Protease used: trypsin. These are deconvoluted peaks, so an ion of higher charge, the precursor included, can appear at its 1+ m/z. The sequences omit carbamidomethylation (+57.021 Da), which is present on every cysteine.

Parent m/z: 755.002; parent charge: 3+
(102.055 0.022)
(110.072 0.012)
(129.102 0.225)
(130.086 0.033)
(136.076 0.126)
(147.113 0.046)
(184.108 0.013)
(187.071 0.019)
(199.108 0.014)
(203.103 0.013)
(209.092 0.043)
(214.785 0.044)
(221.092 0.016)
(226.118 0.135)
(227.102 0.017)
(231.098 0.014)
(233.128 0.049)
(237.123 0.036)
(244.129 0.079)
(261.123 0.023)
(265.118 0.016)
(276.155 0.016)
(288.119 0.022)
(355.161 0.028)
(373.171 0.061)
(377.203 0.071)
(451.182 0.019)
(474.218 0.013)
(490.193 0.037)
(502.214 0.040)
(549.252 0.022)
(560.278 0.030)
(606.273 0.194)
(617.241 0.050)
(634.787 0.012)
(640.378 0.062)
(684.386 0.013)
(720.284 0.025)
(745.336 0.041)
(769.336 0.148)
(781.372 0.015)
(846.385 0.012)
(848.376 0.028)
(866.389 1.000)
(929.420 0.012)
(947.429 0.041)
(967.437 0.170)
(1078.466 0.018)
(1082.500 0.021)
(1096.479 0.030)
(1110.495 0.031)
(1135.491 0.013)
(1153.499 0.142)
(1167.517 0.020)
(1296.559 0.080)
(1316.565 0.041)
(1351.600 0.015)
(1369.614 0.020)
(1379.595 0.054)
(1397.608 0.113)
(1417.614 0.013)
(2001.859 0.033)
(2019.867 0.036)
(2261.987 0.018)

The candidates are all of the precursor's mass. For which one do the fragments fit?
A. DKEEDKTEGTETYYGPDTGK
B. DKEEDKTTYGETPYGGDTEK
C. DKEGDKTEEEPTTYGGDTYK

DKEEDKTTYGETPYGGDTEK, labeled B. b and y ions matched: 9 for A, 25 for B and 4 for C.

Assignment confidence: 0.99
Marked peaks: 102.055: E immonium | 129.102: y1-H2O+ | 130.086: y1-NH3+ | 136.076: Y immonium | 147.113: y1+ | 187.071: internal-GE | 199.108: internal-TP | 203.103: internal-TT | 221.092: internal-YG | 226.118: b2-H2O+ | 227.102: b2-NH3+ | 231.098: internal-ET | 233.128: internal-PY-CO | 237.123: internal-TY-CO | 244.129: b2+ | 261.123: internal-PY | 265.118: internal-TY | 276.155: y2+ | 288.119: internal-GET | 355.161: b3-H2O+ | 373.171: b3+ | 377.203: y3+ | 451.182: internal-TYGE | 474.218: b8++ | 490.193: internal-PYGGD | 502.214: b4+ | 549.252: y5+ | 606.273: y6+ | 617.241: b5+ | 745.336: b6+ | 769.336: y7+ | 846.385: b7+ | 848.376: y8-H2O+ | 866.389: y8+ | 929.420: b8-H2O+ | 947.429: b8+ | 967.437: y9+ | 1078.466: y10-H2O+ | 1082.500: a9+ | 1096.479: y10+ | 1110.495: b9+ | 1135.491: y11-H2O+ | 1153.499: y11+ | 1167.517: b10+ | 1296.559: b11+ | 1316.565: y12+ | 1369.614: a12+ | 1379.595: b12-H2O+ | 1397.608: b12+ | 1417.614: y13+ | 2001.859: y18-H2O+ | 2019.867: y18+